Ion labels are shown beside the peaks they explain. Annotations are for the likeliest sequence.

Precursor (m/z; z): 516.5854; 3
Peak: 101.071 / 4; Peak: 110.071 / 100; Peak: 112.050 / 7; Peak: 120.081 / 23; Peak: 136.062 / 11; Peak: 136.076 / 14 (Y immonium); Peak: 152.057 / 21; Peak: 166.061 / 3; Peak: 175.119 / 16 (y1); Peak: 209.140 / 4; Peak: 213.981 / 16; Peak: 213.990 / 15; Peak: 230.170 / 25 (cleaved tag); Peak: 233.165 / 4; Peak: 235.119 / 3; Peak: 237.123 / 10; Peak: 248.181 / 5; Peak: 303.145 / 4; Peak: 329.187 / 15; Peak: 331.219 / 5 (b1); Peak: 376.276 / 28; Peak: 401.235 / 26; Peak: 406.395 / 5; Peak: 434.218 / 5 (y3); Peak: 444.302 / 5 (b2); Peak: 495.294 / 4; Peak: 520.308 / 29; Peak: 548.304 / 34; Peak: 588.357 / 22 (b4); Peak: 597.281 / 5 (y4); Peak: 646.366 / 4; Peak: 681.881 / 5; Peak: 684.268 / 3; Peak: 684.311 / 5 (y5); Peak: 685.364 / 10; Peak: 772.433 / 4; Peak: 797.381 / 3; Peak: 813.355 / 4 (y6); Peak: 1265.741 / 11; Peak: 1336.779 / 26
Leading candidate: [TMT6plex]-TLSGM[Oxidation]ESYC[Carbamidomethyl]VR
ID confidence: high
Alternatives: none
PTMs: a TMT 6/10/11-plex tag on the N-terminus, oxidation on M5 and carbamidomethylation on C9; Theoretical neutral mass: 1546.7323 Da; Error: +1.4 ppm; Share of listed intensity explained: 19%; Cleavages seen: 8 of 10; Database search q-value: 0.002; Taxon: Homo sapiens; Order not shown by the fragments: S3-G4, C9-V10

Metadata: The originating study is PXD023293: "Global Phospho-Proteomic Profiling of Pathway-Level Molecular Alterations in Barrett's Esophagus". Species: Homo sapiens. Sample details: material: esophageal biopsy; multiplexed: Barrett's esophagus, paired adjacent normal and non-Barrett's control biopsies. Enzyme used for proteolysis: trypsin. Tandem mass spectra were obtained on Q Exactive HF-X. Multiply charged fragments may be listed at their singly charged m/z, since the data were charge-deconvoluted.